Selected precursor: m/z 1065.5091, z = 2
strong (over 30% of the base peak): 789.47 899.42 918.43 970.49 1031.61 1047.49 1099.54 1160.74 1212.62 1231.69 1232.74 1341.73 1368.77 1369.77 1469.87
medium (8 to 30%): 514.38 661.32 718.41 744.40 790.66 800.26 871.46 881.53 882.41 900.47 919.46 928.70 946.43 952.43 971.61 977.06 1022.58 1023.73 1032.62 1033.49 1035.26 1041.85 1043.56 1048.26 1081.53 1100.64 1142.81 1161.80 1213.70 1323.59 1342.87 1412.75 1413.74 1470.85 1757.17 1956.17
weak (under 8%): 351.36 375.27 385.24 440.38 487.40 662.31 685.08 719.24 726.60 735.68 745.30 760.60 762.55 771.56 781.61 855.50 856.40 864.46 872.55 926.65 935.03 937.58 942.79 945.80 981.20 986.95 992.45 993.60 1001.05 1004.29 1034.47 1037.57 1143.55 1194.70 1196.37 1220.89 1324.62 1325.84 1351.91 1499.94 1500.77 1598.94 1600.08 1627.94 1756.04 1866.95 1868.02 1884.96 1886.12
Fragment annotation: 718.41 (y6), 789.47 (y7 +A), 918.43 (y8 +E), 1031.61 (y9 +L), 1160.74 (y10 +E), 1231.69 (y11 +A), 1368.77 (y12 +H), 685.08 (y12²⁺), 1469.87 (y13 +T), 1598.94 (y14 +E), 800.26 (y14²⁺), 864.46 (y15²⁺ +E), 661.32 (b5), 899.42 (b7 +TH), 970.49 (b8 +A), 1099.54 (b9 +E), 1212.62 (b10 +L), 1341.73 (b11 +E), 1412.75 (b12 +A), 1884.96 (b16), 771.56 (y7-H2O), 1143.55 (y10-NH3), 855.50 (y15-H2O²⁺), 1001.05 (y17-H2O²⁺), 385.24 (b3-H2O), 514.38 (b4-H2O), 744.40 (b6-H2O), 881.53 (b7-H2O), 952.43 (b8-H2O), 1081.53 (b9-H2O), 1194.70 (b10-H2O), 1323.59 (b11-H2O), 1866.95 (b16-H2O), 871.46 (a7), 662.31 (b5 iso1), 719.24 (y6 iso1), 790.66 (y7 iso1), 919.46 (y8 iso1), 971.61 (b8 iso1), 1032.62 (y9 iso1), 1100.64 (b9 iso1), 1161.80 (y10 iso1), 1232.74 (y11 iso1), 1342.87 (b11 iso1), 1369.77 (y12 iso1), 1413.74 (b12 iso1), 1470.85 (y13 iso1), 1600.08 (y14 iso1), 1886.12 (b16 iso1)
Assignment: [Gln->pyro-Glu]-QKYEETHAELEASQKEAR (secure, 99%)
PTMs: cyclisation to pyroglutamate on the N-terminus | Elemental formula: C90H140N26O34 | Calculated monoisotopic mass: 2129.0025 Da | Precursor mass error: +0.5 ppm | Bond coverage: 11 of 17 | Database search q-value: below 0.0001 | Protein match: Myosin-2 (Myh2, G3UW82) | Residues whose order the peaks leave open: Q1-Y3, S13-E16, A17-R18

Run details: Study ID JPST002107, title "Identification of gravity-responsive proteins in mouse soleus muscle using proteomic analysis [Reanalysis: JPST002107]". The origin of the sample is Mus musculus. Recorded for this sample: strain: C57BL/6J; material: soleus muscle; treatment: hypergravity. The digesting enzyme was trypsin. Which instrument? LTQ Orbitrap Elite. Low-resolution MS/MS; allow 0.5 m/z on fragment masses.